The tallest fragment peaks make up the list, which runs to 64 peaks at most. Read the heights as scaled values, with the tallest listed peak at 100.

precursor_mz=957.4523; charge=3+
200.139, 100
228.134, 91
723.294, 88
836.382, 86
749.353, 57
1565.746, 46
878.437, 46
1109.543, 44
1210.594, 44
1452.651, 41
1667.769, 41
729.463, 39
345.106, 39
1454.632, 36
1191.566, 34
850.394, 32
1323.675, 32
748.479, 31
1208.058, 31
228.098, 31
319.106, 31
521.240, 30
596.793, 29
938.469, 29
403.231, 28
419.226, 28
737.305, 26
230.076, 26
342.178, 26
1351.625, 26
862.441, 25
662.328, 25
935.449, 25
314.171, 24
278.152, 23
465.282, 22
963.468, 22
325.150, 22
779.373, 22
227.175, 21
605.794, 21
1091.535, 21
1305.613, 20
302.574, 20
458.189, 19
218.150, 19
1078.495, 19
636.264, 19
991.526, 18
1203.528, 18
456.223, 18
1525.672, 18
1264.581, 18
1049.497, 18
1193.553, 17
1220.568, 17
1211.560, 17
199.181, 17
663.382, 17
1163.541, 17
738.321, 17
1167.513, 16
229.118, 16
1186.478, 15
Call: NLNNPIC(+57.02)DNHIITSTNNVISDNEMK (99%)
Mods: carbamidomethylation on C7
Theoretical neutral mass: 2869.3335 Da
Share of listed intensity explained: 47%
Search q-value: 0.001
Protein match: HECT-type E3 ubiquitin transferase (PF3D7_0826100, Q8IB94)
Residues: 3590-3614
Taxon: Plasmodium falciparum
Marked peaks: 199.181 int(II-CO) | 200.139 a2 | 227.175 int(II) | 228.134 b2 | 230.076 int(DN) | 278.152 y2 | 325.150 b3-NH3 | 342.178 b3 | 456.223 b4 | 465.282 int(HIIT) | 521.240 y4 | 636.264 y5 | 723.294 y6 | 737.305 int(PIC(+57.02)DNH) | 836.382 y7 | 935.449 y8 | 1049.497 y9 | 1109.543 b20-NH3++ | 1163.541 y10 | 1208.058 y21++ | 1264.581 y11 | 1305.613 b11 | 1351.625 y12 | 1452.651 y13 | 1565.746 y14

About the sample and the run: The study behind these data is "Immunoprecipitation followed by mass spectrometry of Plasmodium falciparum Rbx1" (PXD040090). This one is from Plasmodium falciparum 3D7. Recorded for this sample: treatment: Myc-Trap immunoprecipitation; extract: anti-Myc immunoprecipitate eluate. Proteins were subjected to digestion with trypsin. Mass spectrometer Q Exactive HF, fragmentation HCD.